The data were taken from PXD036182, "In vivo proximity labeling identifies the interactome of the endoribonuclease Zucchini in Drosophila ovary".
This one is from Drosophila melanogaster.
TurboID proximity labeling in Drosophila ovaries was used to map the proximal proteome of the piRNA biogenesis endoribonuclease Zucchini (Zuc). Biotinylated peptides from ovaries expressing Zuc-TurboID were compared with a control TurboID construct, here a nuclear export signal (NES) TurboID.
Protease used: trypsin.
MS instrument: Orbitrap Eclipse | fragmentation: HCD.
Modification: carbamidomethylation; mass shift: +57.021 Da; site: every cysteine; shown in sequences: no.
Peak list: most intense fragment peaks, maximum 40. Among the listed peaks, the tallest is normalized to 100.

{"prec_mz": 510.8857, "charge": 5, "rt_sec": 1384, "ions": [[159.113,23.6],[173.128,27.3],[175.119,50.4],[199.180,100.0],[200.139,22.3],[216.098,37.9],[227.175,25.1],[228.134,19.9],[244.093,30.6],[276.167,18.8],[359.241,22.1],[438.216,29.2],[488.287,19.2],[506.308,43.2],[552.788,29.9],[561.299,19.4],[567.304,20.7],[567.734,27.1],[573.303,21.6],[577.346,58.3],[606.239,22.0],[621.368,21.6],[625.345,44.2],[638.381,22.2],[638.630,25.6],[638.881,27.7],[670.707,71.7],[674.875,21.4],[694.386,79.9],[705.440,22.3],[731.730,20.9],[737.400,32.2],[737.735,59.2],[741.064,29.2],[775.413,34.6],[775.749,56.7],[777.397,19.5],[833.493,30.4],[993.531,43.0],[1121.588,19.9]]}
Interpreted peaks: 175.119: y1+; 199.180: a2+; 200.139: int. AK; 216.098: int. NE-CO; 227.175: b2+; 228.134: int. LN; 244.093: int. NE; 359.241: y3+; 506.308: y4+; 552.788: y10-NH3++; 561.299: y10++; 573.303: b15+++; 577.346: y5+; 625.345: y11++; 670.707: y18+++; 674.875: y12++; 694.386: y19+++; 705.440: y6+; 737.400: y20+++; 737.735: y20+++ isotope; 775.413: y21+++; 775.749: y21+++ isotope; 833.493: y8+; 993.531: y9+; 1121.588: y10+
Possible identities:
* LLNEAGIRTAYVKQCGAKAFIAR, very high, 99%
Modifications: only the fixed ones; Calculated monoisotopic mass: 2549.3900 Da; Bond coverage: 14 of 22; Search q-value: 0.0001; Protein's organism: Drosophila melanogaster; Precursor neutral mass: 2549.392 Da; Order not fixed by the main ion series: G6-Y11, G16-A17, I21-A22